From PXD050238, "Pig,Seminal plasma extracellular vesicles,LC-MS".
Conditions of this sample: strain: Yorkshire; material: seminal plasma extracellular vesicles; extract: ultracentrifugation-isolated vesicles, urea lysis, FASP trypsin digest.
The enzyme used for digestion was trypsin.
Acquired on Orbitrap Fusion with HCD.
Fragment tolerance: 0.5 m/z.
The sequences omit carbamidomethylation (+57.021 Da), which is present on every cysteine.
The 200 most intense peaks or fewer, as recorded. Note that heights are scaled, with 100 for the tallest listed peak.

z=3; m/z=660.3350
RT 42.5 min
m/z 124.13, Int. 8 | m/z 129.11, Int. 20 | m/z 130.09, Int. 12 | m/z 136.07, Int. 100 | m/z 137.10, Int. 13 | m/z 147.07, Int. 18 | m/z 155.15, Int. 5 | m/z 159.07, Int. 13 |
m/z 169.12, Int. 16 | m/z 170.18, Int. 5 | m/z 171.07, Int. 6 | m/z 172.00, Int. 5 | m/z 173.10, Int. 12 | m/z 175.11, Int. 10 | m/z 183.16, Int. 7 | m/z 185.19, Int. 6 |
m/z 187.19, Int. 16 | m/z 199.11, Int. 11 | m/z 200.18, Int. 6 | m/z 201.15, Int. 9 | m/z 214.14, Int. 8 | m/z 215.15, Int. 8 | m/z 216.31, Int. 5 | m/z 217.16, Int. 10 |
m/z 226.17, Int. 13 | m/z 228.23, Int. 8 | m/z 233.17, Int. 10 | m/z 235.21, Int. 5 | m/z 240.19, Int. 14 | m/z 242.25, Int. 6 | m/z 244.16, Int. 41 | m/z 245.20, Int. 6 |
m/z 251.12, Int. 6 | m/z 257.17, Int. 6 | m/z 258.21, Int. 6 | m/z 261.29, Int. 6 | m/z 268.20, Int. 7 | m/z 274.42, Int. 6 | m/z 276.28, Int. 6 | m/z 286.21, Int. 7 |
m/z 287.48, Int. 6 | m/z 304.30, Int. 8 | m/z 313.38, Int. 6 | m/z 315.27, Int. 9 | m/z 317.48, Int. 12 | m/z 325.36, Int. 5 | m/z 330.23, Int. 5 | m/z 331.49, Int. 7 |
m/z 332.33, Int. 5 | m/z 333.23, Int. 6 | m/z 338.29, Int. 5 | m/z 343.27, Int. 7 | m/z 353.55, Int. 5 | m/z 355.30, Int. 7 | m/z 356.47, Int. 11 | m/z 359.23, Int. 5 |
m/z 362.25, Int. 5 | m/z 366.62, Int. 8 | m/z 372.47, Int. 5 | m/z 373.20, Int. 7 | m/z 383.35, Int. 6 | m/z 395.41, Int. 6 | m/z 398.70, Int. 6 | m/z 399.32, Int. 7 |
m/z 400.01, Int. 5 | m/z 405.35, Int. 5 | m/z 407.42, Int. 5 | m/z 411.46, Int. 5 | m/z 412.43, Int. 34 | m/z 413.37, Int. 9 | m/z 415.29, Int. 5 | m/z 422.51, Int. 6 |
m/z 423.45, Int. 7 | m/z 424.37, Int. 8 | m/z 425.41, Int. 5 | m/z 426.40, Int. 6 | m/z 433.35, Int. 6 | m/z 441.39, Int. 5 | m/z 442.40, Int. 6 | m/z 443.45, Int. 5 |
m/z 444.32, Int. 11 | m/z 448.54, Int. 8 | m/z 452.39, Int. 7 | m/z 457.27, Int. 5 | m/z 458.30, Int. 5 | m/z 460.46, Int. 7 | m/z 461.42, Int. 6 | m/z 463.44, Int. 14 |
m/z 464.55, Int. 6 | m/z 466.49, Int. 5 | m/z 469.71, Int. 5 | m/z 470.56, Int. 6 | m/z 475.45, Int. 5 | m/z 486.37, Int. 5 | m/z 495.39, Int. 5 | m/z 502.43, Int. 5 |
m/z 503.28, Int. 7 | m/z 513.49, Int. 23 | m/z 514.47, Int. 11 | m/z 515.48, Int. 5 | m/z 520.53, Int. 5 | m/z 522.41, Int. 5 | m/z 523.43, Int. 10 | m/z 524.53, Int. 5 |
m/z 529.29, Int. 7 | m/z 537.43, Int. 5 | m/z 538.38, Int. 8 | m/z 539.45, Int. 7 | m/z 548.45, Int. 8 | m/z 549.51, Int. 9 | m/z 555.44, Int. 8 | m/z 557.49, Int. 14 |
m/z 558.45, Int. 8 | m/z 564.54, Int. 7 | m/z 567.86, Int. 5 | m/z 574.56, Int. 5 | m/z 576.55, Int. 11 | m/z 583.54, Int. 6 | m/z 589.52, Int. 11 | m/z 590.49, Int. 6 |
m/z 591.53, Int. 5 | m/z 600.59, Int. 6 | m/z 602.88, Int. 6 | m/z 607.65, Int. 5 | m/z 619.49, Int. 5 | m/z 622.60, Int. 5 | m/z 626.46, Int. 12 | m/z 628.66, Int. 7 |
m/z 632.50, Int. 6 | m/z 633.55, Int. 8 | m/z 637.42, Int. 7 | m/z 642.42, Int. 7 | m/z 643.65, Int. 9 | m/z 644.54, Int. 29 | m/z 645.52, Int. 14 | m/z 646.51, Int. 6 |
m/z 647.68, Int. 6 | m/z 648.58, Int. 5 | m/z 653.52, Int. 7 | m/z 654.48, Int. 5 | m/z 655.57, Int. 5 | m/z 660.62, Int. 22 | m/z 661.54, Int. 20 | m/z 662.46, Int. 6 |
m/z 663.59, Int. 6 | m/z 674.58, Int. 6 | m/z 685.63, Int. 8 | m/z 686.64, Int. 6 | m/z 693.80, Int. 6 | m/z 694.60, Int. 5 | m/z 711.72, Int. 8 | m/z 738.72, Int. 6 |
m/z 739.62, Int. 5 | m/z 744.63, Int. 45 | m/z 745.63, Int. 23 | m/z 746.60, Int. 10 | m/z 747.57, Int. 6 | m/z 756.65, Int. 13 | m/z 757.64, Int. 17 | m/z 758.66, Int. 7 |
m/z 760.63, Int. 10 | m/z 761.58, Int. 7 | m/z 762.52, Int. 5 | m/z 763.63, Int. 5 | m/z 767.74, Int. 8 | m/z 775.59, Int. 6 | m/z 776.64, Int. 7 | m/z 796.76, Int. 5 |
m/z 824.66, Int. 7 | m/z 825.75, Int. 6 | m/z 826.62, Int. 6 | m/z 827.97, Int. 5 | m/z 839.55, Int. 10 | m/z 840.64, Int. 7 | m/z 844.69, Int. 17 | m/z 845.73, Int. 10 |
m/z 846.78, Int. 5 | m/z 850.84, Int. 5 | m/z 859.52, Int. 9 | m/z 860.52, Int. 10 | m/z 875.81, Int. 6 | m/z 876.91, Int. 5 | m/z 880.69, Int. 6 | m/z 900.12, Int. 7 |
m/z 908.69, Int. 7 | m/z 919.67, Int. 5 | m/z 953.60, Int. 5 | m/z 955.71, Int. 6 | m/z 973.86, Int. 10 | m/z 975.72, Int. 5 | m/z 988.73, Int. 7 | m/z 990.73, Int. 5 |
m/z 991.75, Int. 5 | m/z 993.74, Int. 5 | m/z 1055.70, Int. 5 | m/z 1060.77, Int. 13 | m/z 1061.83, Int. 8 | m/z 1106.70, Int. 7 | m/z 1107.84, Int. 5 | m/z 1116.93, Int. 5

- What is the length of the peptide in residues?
  The peptide has 18 residues.

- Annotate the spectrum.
  136.07  Y immonium
244.16  y2 or b2
315.27  y3
412.43  y4
413.37  y4 13C
444.32  b4
513.49  y5
514.47  y5 13C
557.49  b5
644.54  y6
645.52  y6 13C
685.63  b6
756.65  b7
757.64  y7
758.66  y7 13C
844.69  y8
845.73  y8 13C
919.67  b8
973.86  y9
1060.77  y10
1061.83  y10 13C

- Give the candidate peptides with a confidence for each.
  DKEAIQAYSESLMTPAPK, probability 0.99

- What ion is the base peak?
  The peak at m/z 136.07 comes from Y immonium, that is, the immonium ion of tyrosine.

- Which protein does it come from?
  Scavenger receptor class B member 1 (SCARB1, Q8SQC1), residues 483 to 500.